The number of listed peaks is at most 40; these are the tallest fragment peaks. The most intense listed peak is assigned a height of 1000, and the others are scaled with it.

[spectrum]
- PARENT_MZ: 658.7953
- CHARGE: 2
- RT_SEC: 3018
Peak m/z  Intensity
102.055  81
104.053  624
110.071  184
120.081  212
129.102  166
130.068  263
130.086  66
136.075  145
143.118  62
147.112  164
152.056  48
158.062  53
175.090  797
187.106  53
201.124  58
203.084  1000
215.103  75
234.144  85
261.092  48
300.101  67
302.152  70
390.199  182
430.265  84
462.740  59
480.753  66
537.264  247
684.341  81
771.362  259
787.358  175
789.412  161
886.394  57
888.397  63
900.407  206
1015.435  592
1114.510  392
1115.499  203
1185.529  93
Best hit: MAVDESFFNEK (99%)
Formula: C58H85N13O20S
Precursor mass error: +0.5 ppm
Share of listed intensity explained: 74%
Bonds covered: 9 of 10
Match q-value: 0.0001
Protein: rDNA transcriptional regulator POL5 (POL5, P39985)
Neutral mass: 1315.576 Da
Ion assignments:
mz,ion
102.055,E immonium
104.053,M immonium
120.081,F immonium
129.102,y1-H2O
130.086,y1-NH3
147.112,y1
175.090,a2
187.106,internal VD-CO
203.084,b2
215.103,internal VD
302.152,b3
390.199,y3
537.264,y4
684.341,y5
771.362,y6
900.407,y7
1015.435,y8
1114.510,y9
1185.529,y10

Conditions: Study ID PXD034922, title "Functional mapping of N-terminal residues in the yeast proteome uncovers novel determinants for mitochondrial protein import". The biological material was derived from Saccharomyces cerevisiae. Sample conditions: strain: BY4741; material: cells; genotype: ARD1-protein A tagged; treatment: bait Ard1p (NatA); extract: IgG affinity purification of translating ribosomes (sel-TRAP). Peptides were produced with trypsin as the protease. The fragmentation method was HCD, and the measurements were made on Q Exactive.